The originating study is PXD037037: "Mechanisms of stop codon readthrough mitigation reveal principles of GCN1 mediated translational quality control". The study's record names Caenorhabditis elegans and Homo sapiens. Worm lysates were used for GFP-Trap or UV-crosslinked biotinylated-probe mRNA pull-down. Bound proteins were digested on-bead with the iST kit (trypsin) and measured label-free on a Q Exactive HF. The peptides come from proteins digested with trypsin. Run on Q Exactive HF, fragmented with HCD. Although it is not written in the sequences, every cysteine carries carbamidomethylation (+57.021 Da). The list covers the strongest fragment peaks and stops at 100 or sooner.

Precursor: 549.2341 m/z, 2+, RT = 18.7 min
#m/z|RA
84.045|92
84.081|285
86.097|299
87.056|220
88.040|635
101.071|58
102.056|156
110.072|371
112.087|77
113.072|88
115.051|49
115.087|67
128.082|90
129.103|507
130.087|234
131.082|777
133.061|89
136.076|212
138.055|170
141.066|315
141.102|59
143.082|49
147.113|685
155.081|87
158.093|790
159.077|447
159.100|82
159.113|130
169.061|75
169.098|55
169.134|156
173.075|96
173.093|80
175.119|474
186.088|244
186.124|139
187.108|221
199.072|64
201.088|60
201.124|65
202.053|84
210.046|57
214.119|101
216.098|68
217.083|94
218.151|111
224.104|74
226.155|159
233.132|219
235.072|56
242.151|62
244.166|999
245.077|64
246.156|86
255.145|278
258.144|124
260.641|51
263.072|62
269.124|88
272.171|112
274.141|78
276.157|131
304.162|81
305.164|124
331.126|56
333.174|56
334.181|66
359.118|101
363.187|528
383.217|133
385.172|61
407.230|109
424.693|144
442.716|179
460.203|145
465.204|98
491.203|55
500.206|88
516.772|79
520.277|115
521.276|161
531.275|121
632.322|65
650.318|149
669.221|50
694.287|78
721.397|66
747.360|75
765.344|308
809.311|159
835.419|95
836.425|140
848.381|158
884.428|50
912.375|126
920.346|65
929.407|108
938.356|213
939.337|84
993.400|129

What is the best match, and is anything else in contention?
NAM(+15.99)DENYPK
Posterior probability: 0.99

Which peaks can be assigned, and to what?
ion	m/z
E-H2O immonium	84.045
K-NH3 immonium	84.081
a1+	87.056
D immonium	88.040
E immonium	102.056
y1-H2O+	129.103
y1-NH3+	130.087
Y immonium	136.076
y1+	147.113
a2+	158.093
b2-NH3+	169.061
b2+	186.088
y2-H2O+	226.155
y2+	244.166
b3-CH4SO+	269.124
int DEN	359.118
y3+	407.230
y4+	521.276
y5+	650.318
y6+	765.344
y7-CH4SO+	848.381
y7+	912.375

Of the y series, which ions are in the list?
y1, y2, y3, y4, y5, y6 and y7.

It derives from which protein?
DUF3810 domain-containing protein (C23H3.2, H2KYX4, Caenorhabditis elegans), residues 120 to 128.

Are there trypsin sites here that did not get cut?
Zero.

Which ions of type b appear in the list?
b2.